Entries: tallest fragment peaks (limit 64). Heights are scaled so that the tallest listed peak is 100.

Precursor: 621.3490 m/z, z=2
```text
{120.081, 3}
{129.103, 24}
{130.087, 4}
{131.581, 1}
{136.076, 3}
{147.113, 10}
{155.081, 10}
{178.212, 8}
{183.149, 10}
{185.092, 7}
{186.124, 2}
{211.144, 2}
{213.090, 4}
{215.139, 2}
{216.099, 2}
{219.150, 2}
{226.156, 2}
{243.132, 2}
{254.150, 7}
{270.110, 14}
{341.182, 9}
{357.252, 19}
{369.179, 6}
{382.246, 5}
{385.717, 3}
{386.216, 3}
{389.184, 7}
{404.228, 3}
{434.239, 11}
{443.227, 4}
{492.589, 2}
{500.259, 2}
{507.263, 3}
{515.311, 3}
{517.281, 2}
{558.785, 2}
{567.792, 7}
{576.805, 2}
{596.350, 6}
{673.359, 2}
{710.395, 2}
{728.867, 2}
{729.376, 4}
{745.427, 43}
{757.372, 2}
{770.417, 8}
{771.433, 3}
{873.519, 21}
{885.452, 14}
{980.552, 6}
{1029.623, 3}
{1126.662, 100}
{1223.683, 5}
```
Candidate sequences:
* DPGVKPYQPIK	firm
Chemical formula: C58H92N14O16; Calculated mass: 1240.6816 Da; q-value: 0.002; Specificity: one end was not made by the enzyme; Stretches of unproven order: P6-Q8, P9-I10
Fragment assignments: 147.113 -> y1; 357.252 -> y3; 745.427 -> y6; 873.519 -> y7; 1029.623 -> y9; 515.311 -> y9^2; 1126.662 -> y10; 213.090 -> b2; 270.110 -> b3; 369.179 -> b4; 885.452 -> b8; 443.227 -> b8^2; 129.103 -> y1-H2O; 130.087 -> y1-NH3; 185.092 -> a2; 341.182 -> a4; 155.081 -> internal PG; 183.149 -> internal PI-CO; 211.144 -> internal PI; 226.156 -> internal KP; 254.150 -> internal PGV; 382.246 -> internal PGVK; 389.184 -> internal PYQ; 517.281 -> internal KPYQ; 136.076 -> imm(Y)

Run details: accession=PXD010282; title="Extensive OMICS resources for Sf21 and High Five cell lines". Species listed for the study: Spodoptera frugiperda and Trichoplusia ni. Digested with trypsin. The peak lists were processed by MaxQuant, which moves fragments of known charge to their 1+ m/z.